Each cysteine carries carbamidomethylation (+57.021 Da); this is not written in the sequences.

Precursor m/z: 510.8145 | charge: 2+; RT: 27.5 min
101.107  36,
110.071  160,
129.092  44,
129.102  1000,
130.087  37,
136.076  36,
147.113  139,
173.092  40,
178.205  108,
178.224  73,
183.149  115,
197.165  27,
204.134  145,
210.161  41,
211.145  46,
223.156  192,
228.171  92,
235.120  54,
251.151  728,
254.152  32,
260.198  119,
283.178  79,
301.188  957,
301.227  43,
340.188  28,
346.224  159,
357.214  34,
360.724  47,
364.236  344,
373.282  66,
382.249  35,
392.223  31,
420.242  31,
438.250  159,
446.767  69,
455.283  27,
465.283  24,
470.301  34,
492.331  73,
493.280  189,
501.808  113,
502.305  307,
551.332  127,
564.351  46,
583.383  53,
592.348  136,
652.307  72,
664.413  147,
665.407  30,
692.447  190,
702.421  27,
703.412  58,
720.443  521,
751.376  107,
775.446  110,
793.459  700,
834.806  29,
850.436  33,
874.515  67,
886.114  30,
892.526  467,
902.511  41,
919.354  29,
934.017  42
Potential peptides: {"KVEILHPGK": "99%"}
Modifications: none
Calculated monoisotopic mass: 1019.6128 Da
Precursor mass error: +1.6 ppm
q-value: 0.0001
Precursor neutral mass: 1019.614 Da
Interpreted peaks: y1 at 147.113, y2 at 204.134, y3 at 301.188, y4 at 438.250, y5 at 551.332, y6 at 664.413, y7 at 793.459, y8 at 892.526, y8^2 at 446.767, b2 at 228.171, b3 at 357.214, b4 at 470.301, b5 at 583.383, b6 at 720.443, b6^2 at 360.724, b8 at 874.515, y1-H2O at 129.102, y1-NH3 at 130.087, y3-H2O at 283.178, y7-H2O at 775.446, b2-H2O at 210.161, b2-NH3 at 211.145, b3-NH3 at 340.188, b6-NH3 at 703.412, a1 at 101.107, a6 at 692.447, parent-H2O^2 at 501.808, parent-NH3^2 at 502.305, internal-LH-CO at 223.156, internal-HP at 235.120, internal-LH at 251.151, internal-ILH at 364.236, internal-EILH at 493.280, immonium H at 110.071

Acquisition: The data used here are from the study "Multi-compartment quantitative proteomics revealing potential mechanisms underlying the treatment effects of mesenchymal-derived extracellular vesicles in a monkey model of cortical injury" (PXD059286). Derived from Macaca mulatta. Sample details: material: depleted plasma; health: cortical injury of primary motor cortex; time: 14 days after injury (before second infusion). Protease for the digest: trypsin. Acquired on Orbitrap Fusion Lumos with HCD.